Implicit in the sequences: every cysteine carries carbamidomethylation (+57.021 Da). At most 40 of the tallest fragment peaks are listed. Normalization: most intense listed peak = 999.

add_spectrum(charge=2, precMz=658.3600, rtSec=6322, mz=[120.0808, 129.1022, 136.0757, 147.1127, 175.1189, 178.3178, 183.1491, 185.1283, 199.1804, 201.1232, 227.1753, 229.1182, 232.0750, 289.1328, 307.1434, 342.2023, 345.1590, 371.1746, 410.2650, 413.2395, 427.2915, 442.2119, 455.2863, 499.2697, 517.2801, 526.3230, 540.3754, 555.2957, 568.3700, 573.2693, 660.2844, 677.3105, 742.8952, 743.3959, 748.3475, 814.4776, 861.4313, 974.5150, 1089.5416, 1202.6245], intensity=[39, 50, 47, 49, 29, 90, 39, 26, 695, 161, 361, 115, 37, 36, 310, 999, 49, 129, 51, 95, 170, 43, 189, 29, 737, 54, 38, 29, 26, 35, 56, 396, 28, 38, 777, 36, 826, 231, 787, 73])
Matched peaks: 147.1127 = y1; 307.1434 = y2; 517.2801 = y4; 677.3105 = y5; 748.3475 = y6; 861.4313 = y7; 974.5150 = y8; 1089.5416 = y9; 1202.6245 = y10; 227.1753 = b2; 342.2023 = b3; 455.2863 = b4; 568.3700 = b5; 129.1022 = y1-H2O; 289.1328 = y2-H2O; 499.2697 = y4-H2O; 660.2844 = y5-NH3; 199.1804 = a2; 427.2915 = a4; 540.3754 = a5; 185.1283 = int LA; 201.1232 = int LD-CO; 229.1182 = int LD; 232.0750 = int AC; 345.1590 = int LAC; 371.1746 = int CPI; 413.2395 = int DILA; 442.2119 = int LACP
Peptide candidates:
1) LLDILACPICK: secure
Precursor error: +1.1 ppm
Neutral mass: 1314.705 Da
Order taken from the database: P8-I9

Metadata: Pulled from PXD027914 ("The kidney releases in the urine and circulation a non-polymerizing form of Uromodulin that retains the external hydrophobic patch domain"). The sample: organism: Homo sapiens; method: Orbitrap Fusion Lumos, trypsin digest, EThcD. Digestion of the proteins employed trypsin. The technique used to fragment the peptides was HCD.